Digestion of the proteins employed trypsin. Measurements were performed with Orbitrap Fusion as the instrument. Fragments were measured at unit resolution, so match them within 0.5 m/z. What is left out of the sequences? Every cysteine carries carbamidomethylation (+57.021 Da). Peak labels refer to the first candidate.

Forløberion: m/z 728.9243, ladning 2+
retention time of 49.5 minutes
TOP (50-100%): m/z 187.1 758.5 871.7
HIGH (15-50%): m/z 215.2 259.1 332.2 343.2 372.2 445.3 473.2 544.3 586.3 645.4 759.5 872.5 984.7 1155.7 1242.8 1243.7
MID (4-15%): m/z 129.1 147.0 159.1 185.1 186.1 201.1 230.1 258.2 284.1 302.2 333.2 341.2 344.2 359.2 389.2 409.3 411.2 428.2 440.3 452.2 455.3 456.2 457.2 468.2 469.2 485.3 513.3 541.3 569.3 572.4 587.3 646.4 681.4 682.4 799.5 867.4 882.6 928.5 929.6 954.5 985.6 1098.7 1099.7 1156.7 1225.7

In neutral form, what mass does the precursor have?
With 1.00728 as the proton mass, (m/z − 1.00728) × 2 = 1455.834 Da.

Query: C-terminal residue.
K = lysine.

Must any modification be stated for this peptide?
No, none.

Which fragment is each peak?
- y1 +K, 147.0
- y3 +GQ, 332.2
- y4 +L, 445.3
- y5 +V, 544.3
- y6 +T, 645.4
- y7 +L, 758.5
- y8 +I, 871.7
- y9 +L, 984.7
- y10 +N, 1098.7
- y11 +G, 1155.7
- y12 +S, 1242.8
- b2 +DV, 215.2
- b3 +S, 302.2
- b4 +G, 359.2
- b5 +N, 473.2
- b6 +L, 586.3
- y1-H2O, 129.1
- y2-NH3, 258.2
- y4-NH3, 428.2
- y12-NH3, 1225.7
- b3-H2O, 284.1
- b4-H2O, 341.2
- b5-H2O, 455.3
- b5-NH3, 456.2
- b6-NH3, 569.3
- b7-H2O, 681.4
- b7-NH3, 682.4
- a2, 187.1
- b6 iso1, 587.3
- y6 iso1, 646.4
- y7 iso1, 759.5
- y8 iso1, 872.5
- y9 iso1, 985.6
- y10 iso1, 1099.7
- y11 iso1, 1156.7
- y12 iso1, 1243.7

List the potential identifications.
1. DVSGNLILTVLGQK (99%)

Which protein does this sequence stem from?
ABC-3 protein (Nmar_0331, A9A443), residues 347 to 360.

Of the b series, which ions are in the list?
b2, b3, b4, b5 and b6.